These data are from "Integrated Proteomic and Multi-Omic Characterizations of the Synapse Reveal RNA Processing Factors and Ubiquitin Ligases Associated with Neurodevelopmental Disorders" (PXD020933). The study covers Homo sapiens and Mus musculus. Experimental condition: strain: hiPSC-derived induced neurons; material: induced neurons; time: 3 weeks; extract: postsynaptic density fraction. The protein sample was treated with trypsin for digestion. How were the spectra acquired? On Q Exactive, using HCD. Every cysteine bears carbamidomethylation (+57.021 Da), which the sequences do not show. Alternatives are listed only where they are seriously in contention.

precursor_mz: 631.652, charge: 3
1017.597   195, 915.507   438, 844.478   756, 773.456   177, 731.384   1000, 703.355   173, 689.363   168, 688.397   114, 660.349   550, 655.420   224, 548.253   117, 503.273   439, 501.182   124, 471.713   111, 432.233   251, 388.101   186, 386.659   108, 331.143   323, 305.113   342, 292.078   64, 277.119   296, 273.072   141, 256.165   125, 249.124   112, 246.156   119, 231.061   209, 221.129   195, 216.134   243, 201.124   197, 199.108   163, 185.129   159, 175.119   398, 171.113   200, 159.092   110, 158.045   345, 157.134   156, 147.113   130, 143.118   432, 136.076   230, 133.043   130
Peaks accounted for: 175.119 = y1, 246.156 = y2, 432.233 = y3, 503.273 = y4, 731.384 = y6, 915.507 = y8, 171.113 = b2, 331.143 = b3, 143.118 = a2, 157.134 = internal AI-CO, 185.129 = internal AI, 201.124 = internal LS, 292.078 = internal CM, 133.043 = imm. C(cam), 159.092 = imm. W
Possible sequences: {"AVCMLSNTTAIVEAWAR": "confident"}
Molecular formula: C81H133N23O25S2; Monoisotopic mass: 1891.9284 Da; Share of listed intensity explained: 44%; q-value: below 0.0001; Source protein: Tubulin alpha chain-like 3 (Tubal3, Q3UX10); Protein positions: 381-397; Protein's organism: Mus musculus; Precursor neutral mass: 1891.934 Da; Residues whose order the peaks leave open: A1-V2, M4-T9, A10-I11, V12-E13